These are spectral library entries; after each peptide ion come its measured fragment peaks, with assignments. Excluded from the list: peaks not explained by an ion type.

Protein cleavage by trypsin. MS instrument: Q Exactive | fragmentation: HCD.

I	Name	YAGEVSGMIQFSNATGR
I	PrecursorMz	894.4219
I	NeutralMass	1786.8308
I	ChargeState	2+
Peak;Ion m/z;Abund;annotation
1;101.072;11;imm(Q)
2;104.053;12;imm(M)
3;120.081;17;imm(F)
4;129.066;16;internal-AG
5;136.076;198;imm(Y)
6;175.118;36;y1
7;187.071;118;internal-GE
8;187.108;17;internal-VS
9;201.125;10;internal-EV-28
10;207.113;180;a2
11;229.118;22;internal-EV
12;232.140;63;y2
13;235.108;240;b2
14;242.149;11;internal-IQ
15;258.109;141;internal-AGE
16;286.141;141;internal-GEV
17;292.129;153;b3
18;333.187;88;y3
19;357.178;109;internal-AGEV
20;373.171;16;internal-GEVS
21;375.168;23;internal-VSGM
22;389.184;16;internal-SGMI
23;393.177;138;a4
24;403.162;40;b4-18
25;404.227;69;y4
26;421.171;270;b4
27;492.249;75;a5
28;502.233;11;b5-18
29;518.273;67;y5
30;520.239;63;b5
31;589.267;13;b6-18
32;605.301;200;y6
33;607.274;16;b6
34;646.291;23;b7-18
35;664.292;18;b7
36;684.337;13;y13^2
37;752.368;277;y7
38;777.325;16;b8-18
39;795.338;56;b8
40;863.407;78;y8-17
41;880.429;495;y8
42;885.910;16;precursor-17^2
43;908.429;19;b9
44;993.513;405;y9
45;1124.551;138;y10
46;1181.574;459;y11
47;1183.555;17;b11
48;1250.585;15;y12-18
49;1251.582;51;y12-17
50;1268.608;1000;y12
51;1367.675;326;y13
52;1553.740;106;y15
END
Est. probability: 0.99

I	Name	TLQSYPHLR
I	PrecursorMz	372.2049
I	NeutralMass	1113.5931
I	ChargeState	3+
Peak;Ion m/z;Abund;annotation
1;101.071;197;imm(Q)
2;110.072;113;imm(H)
3;136.076;407;imm(Y)
4;158.093;10;y1-17
5;175.119;179;y1
6;187.144;1000;a2
7;188.103;29;internal-QS-28
8;197.128;13;b2-18
9;198.088;82;internal-QS-18
10;207.125;11;internal-PH-28
11;213.135;46;y3^2
12;215.139;90;b2
13;216.098;48;internal-QS
14;235.119;79;internal-PH
15;242.150;47;internal-LQ
16;261.661;343;y4^2
17;271.177;12;y2-17
18;288.203;109;y2
19;343.194;38;b3
20;361.150;43;internal-QSY-18
21;379.162;11;internal-QSY
22;386.709;13;y6^2
23;408.234;11;y3-17
24;425.263;158;y3
25;441.733;274;y7-18^2
26;442.229;361;y7-17^2
27;450.739;13;y7^2
28;505.288;33;y4-17
29;522.316;553;y4
30;685.380;134;y5
31;772.412;158;y6
END
Est. probability: 0.99

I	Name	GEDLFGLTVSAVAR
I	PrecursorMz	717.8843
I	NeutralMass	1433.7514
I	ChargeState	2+
Peak;Ion m/z;Abund;annotation
1;102.055;184;imm(E)
2;120.081;237;imm(F)
3;159.077;74;a2
4;175.119;388;y1
5;187.071;169;b2
6;302.099;548;b3
7;387.188;152;a4
8;415.184;98;b4
9;416.262;45;y4
10;503.294;133;y5
11;602.364;144;y6
12;703.411;442;y7
13;816.496;145;y8
14;873.517;1000;y9
15;1020.585;558;y10
END
Est. probability: 0.99